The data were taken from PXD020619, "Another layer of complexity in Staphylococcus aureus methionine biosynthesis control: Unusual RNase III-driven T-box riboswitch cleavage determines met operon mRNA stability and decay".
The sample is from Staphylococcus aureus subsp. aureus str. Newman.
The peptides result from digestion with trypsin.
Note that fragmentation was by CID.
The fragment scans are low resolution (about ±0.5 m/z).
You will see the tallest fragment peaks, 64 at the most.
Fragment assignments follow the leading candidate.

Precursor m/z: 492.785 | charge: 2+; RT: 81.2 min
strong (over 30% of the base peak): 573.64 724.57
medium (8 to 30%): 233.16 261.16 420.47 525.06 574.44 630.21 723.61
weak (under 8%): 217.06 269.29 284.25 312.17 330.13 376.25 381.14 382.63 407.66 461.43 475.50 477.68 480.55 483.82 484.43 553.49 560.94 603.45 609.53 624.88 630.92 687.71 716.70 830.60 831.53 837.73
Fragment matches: 382.63 [y3+ +LNK[Label:13C(6)15N(2)]], 609.53 [y5+ +IN], 724.57 [y6+ +D], 837.73 [y7+ +I], 261.16 [b2+ +FI], 376.25 [b3+ +D], 603.45 [b5+ +IN], 830.60 [b7+ +LN], 233.16 [a2+], 461.43 [a4+], 483.82 [parent-H2O++]
Top candidate: FIDINLNK[Label:13C(6)15N(2)], probability 0.99
Calculated mass: 983.5531 Da; Source protein: CTP synthase (pyrG, A6QIX1); Protein positions: 78-85; Neutral mass: 983.555 Da; Order taken from the database: I4-N5, L6-N7